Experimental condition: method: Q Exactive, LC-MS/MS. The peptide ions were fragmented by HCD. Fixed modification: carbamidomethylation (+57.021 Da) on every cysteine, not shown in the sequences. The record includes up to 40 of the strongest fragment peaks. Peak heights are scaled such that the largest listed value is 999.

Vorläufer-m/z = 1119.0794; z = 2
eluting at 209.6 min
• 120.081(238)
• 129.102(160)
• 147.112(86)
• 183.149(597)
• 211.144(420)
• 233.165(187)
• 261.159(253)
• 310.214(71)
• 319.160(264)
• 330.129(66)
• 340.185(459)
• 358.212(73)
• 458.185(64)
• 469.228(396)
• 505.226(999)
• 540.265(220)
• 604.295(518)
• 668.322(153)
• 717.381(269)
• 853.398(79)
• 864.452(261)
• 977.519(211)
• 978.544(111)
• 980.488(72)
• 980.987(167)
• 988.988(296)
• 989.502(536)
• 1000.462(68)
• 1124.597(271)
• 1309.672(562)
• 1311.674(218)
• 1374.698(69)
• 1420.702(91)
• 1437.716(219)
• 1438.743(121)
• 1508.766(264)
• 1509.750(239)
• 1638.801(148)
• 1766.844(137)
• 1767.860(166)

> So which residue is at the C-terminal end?
That is lysine (K).

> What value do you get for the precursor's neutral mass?
2236.144 Da, where the mass equals 2 times (m/z − 1.00728).

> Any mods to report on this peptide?
No, none to report.

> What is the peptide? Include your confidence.
LFPIEEAQGQFLFIVGEGDK [secure, 99%]

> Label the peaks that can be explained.
  147.11 y1
  319.16 y3
  505.23 y5
  604.30 y6
  717.38 y7
  864.45 y8
  977.52 y9
  1124.60 y10
  1309.67 y12
  1437.72 y13
  1508.77 y14
  1766.84 y16
  988.99 y18(2+)
  261.16 b2
  358.21 b3
  129.10 y1-H2O
  1420.70 y13-NH3
  980.49 y18-NH3(2+)
  233.17 a2
  183.15 int. PI-CO
  211.14 int. PI
  330.13 int. EEA
  340.19 int. PIE
  458.19 int. EEAQ
  469.23 int. PIEE
  540.27 int. PIEEA
  668.32 int. PIEEAQ
  120.08 imm. F
  980.99 y18-NH3(2+) M+1
  1767.86 y16 M+1

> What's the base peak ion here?
That peak, m/z 505.226, is y5: the last 5 residues (GEGDK), charge 1+.

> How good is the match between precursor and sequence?
Taking 1119.0781 as the calculated m/z, the error equals +1.2 ppm.

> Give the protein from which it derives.
Bile acid-CoA:amino acid N-acyltransferase (BAAT, Q14032), residues 310 to 329.

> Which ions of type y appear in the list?
y1, y3, y5, y6, y7, y8, y9, y10, y12, y13, y14, y16 and y18.